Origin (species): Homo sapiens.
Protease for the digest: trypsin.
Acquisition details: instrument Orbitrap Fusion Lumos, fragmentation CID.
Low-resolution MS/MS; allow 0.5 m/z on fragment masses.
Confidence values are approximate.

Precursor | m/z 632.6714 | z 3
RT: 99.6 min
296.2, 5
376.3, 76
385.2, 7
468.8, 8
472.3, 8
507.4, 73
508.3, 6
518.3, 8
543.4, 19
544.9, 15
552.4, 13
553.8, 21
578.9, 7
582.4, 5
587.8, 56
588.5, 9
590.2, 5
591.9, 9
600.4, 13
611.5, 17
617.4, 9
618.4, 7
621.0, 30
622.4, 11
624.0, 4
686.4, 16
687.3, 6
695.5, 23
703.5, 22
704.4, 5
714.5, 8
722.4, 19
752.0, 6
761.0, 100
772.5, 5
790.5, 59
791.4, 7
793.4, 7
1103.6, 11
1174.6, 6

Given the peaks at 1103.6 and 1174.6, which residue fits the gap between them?
With a residue mass of 71.0, alanine (A) matches the gap of 71.0.

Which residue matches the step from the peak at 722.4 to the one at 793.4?
Delta = 71.0; match: alanine (A) (residue mass 71.0).

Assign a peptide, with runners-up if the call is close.
[TMT6plex]-SLC[Carbamidomethyl]LSPSEASQMK[TMT6plex]
Assignment confidence: high

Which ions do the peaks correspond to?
[(376.3, "y1"), (507.4, "y2"), (508.3, "y2 M+1"), (543.4, "b8-H2O 2+"), (544.9, "y8-H2O 2+"), (552.4, "b8 2+"), (553.8, "y8 2+"), (578.9, "b9-H2O 2+"), (587.8, "b9 2+"), (617.4, "y3-H2O"), (622.4, "b10-H2O 2+"), (686.4, "b11-H2O 2+ or b4-NH3"), (695.5, "b11 2+"), (703.5, "b4"), (722.4, "y4"), (752.0, "b12-H2O 2+"), (761.0, "b12 2+"), (772.5, "b5-H2O"), (790.5, "b5 or y12 2+"), (793.4, "y5"), (1103.6, "b8"), (1174.6, "b9")]